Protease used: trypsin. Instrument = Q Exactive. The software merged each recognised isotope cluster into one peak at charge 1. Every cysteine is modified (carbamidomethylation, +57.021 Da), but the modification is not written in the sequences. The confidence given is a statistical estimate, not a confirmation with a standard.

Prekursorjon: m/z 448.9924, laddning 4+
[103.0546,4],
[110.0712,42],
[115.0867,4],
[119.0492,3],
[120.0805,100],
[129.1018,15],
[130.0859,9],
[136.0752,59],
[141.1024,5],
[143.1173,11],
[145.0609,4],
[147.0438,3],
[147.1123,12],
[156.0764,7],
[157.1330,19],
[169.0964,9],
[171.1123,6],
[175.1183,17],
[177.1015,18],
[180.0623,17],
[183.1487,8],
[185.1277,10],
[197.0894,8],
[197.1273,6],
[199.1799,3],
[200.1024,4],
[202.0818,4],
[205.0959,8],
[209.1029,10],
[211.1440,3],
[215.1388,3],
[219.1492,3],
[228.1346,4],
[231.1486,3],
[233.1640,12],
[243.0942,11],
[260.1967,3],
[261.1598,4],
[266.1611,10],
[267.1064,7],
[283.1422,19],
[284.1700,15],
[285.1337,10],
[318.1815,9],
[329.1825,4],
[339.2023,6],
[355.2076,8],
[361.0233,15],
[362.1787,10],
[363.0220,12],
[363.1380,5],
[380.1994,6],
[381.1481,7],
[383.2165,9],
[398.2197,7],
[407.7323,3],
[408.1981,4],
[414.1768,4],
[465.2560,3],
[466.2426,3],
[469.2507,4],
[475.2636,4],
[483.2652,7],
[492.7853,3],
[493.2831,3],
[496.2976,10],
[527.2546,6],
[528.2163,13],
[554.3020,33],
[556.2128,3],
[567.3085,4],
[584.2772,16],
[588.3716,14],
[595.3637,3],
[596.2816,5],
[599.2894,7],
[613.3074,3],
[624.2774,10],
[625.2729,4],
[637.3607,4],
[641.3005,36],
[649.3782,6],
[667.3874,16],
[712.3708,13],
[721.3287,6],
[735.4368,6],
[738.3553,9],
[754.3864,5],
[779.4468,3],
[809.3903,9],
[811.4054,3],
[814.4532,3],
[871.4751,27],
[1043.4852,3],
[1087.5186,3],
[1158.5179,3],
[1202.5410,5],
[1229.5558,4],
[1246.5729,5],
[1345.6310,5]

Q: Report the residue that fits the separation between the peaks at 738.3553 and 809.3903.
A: Gap: 71.0350 | Match: alanine (A) | Residue mass: 71.0371

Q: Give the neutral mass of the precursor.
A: Result 1791.940 Da; calc: (m/z − 1.00728) × 4.

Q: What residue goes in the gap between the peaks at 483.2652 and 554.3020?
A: The separation is 71.0368, consistent with alanine (A) at residue mass 71.0371.

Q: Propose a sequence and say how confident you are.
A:
  IFHENPAIGFLAQAHK	99%

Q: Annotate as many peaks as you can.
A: Imm-H = 110.0712, Imm-F = 120.0805, y1-H2O = 129.1018, y1-NH3 = 130.0859, y1 = 147.1123, a2 = 233.1640, b2 = 261.1598, y2-H2O = 266.1611, y2 = 284.1700, int IGF = 318.1815, int PAIG = 339.2023, y3 = 355.2076, int HEN-H2O = 363.1380, int HEN = 381.1481, b3 = 398.2197, y7++ = 407.7323, int AQAH = 408.1981, int FHE = 414.1768, y4-H2O = 465.2560, y4-NH3 = 466.2426, y4 = 483.2652, y9++ = 492.7853, y9++ M+1 = 493.2831, b4 = 527.2546, int FHEN = 528.2163, y5 = 554.3020, a5 = 613.3074, b5-NH3 = 624.2774, b5 = 641.3005, y6 = 667.3874, b6-NH3 = 721.3287, b6 = 738.3553, b7 = 809.3903, y7 = 814.4532, y8 = 871.4751

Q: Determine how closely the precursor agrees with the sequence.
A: With a calculated m/z of 448.9928, the error comes to -0.9 ppm.